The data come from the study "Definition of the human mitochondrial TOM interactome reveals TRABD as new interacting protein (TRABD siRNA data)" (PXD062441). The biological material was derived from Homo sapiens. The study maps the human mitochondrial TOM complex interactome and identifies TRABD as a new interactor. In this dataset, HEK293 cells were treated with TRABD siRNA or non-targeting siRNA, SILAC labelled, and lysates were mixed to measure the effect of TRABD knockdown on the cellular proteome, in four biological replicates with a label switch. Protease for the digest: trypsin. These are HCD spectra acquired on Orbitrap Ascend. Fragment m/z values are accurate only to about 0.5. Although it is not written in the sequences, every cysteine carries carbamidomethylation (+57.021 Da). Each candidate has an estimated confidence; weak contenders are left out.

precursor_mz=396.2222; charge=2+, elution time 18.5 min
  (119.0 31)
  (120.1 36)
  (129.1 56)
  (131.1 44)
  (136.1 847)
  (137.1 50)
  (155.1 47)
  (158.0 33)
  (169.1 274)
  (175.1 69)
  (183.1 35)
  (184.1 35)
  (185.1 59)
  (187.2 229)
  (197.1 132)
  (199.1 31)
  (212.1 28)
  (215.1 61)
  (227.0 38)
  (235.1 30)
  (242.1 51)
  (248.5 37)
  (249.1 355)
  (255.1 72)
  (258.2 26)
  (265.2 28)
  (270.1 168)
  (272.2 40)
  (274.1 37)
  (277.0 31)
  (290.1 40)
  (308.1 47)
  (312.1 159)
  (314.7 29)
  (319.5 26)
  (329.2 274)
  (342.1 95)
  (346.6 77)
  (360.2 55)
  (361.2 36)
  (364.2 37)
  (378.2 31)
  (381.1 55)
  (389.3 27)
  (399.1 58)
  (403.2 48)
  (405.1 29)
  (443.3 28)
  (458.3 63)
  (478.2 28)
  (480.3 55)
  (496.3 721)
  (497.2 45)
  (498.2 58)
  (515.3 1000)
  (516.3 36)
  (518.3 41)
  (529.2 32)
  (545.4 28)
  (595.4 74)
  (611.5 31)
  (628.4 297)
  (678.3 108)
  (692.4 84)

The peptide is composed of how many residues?
7 residues long.

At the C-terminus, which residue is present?
K, lysine.

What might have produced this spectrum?
  VPVPEDK[Label:13C(6)15N(2)] - very strong, 99%

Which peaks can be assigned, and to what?
496.3 -> y4 | 249.1 -> y4++ | 169.1 -> a2 | 270.1 -> y2 | 197.1 -> b2 | 692.4 -> y6 | 595.4 -> y5 | 399.1 -> y3 | 155.1 -> y1 | 497.2 -> y4 M+1

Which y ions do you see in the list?
y1, y2, y3, y4, y5 and y6.